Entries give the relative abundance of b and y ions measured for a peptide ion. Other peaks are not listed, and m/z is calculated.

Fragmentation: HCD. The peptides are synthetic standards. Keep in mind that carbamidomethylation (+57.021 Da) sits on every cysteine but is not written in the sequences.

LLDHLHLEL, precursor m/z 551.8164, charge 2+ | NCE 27
132.102 : 6 y1 | 227.175 : 12 b2 | 261.145 : 7 y2 | 342.202 : 4 b3 | 365.206 : 20 b6 2+ | 374.229 : 5 y3 | 381.219 : 2 y6 2+ | 421.748 : 26 b7 2+ | 438.732 : 13 y7 2+ | 479.261 : 6 b4
486.269 : 100 b8 2+ | 495.274 : 26 y8 2+ | 511.287 : 10 y4 | 592.345 : 10 b5 | 624.372 : 6 y5 | 729.404 : 44 b6 | 761.430 : 9 y6 | 842.488 : 25 b7 | 876.457 : 38 y7 | 971.531 : 9 b8
989.541 : 10 y8

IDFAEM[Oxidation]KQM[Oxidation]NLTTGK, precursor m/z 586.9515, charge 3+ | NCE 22
204.134 : 2 y2 | 229.118 : 37 b2 | 376.187 : 9 b3 | 406.230 : 4 y4 | 447.224 : 4 b4 | 518.776 : 4 y9 2+ | 563.749 : 2 b9 2+ | 576.266 : 2 b5 | 592.294 : 13 y10 2+ | 633.357 : 4 y6
656.815 : 28 y11 2+ | 692.334 : 43 y12 2+ | 765.868 : 100 y13 2+ | 780.392 : 2 y7 | 823.382 : 67 y14 2+

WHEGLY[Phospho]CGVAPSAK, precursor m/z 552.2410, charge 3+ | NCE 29
147.113 : 13 y1 | 218.150 : 7 y2 | 305.182 : 6 y3 | 324.146 : 15 b2 | 395.200 : 18 y8 2+ | 402.235 : 74 y4 | 433.665 : 17 b6 2+ | 453.188 : 4 b3 | 473.272 : 100 y5 | 510.210 : 6 b4
513.681 : 5 b7 2+ | 542.191 : 6 b8 2+ | 572.340 : 22 y6 | 623.294 : 45 b5 | 629.362 : 90 y7 | 789.392 : 29 y8 | 866.323 : 46 b6 | 1026.354 : 4 b7 | 1083.375 : 43 b8 | 1182.444 : 5 b9

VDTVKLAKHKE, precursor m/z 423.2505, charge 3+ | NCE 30
148.060 : 8 y1 | 215.103 : 16 b2 | 276.155 : 21 y2 | 316.150 : 4 b3 | 363.219 : 2 y6 2+ | 413.214 : 21 y3 | 427.266 : 23 y7 2+ | 428.269 : 2 b8 2+ | 476.801 : 13 y8 2+ | 527.324 : 41 y9 2+
541.309 : 6 y4 | 560.846 : 1 b10 2+ | 584.838 : 100 y10 2+ | 612.346 : 17 y5 | 725.430 : 20 y6 | 727.435 : 2 b7 | 853.525 : 15 y7 | 952.594 : 2 y8

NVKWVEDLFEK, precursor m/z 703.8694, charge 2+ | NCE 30
147.113 : 8 y1 | 214.119 : 2 b2 | 276.155 : 7 y2 | 342.214 : 18 b3 | 423.224 : 12 y3 | 528.293 : 12 b4 | 536.308 : 12 y4 | 597.314 : 3 y9 2+ | 627.361 : 3 b5 | 646.848 : 3 y10 2+
651.335 : 8 y5 | 756.404 : 2 b6 | 780.377 : 21 y6 | 871.431 : 3 b7 | 879.446 : 28 y7 | 984.515 : 4 b8 | 1065.525 : 100 y8 | 1131.583 : 2 b9

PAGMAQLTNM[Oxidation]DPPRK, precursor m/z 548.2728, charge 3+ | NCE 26
169.097 : 9 b2 | 226.119 : 3 b3 | 249.163 : 100 y4 2+ | 357.159 : 3 b4 | 380.195 : 2 y6 2+ | 400.267 : 5 y3 | 428.196 : 3 b5 | 437.216 : 3 y7 2+ | 487.740 : 3 y8 2+ | 497.319 : 42 y4
544.282 : 3 y9 2+ | 556.255 : 11 b6 | 608.311 : 2 y10 2+ | 612.346 : 5 y5 | 643.830 : 6 y11 2+ | 669.339 : 6 b7 | 737.861 : 23 y13 2+ | 759.382 : 3 y6 | 770.387 : 2 b8 | 773.379 : 15 y14 2+
873.425 : 5 y7 | 884.429 : 2 b9 | 974.472 : 3 y8 | 1146.492 : 23 b11

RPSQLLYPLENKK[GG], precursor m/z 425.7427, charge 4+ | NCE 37
235.130 : 2 b4 2+ | 254.161 : 29 b2 | 261.156 : 18 y1 | 291.672 : 2 b5 2+ | 341.193 : 15 b3 | 389.251 : 25 y2 | 411.240 : 2 y9 3+ | 421.740 : 24 y6 2+ | 469.252 : 100 b4 | 503.294 : 21 y3
582.336 : 76 b5 | 632.336 : 26 y4 | 695.420 : 29 b6 | 745.420 : 32 y5 | 842.473 : 13 y6 | 858.483 : 2 b7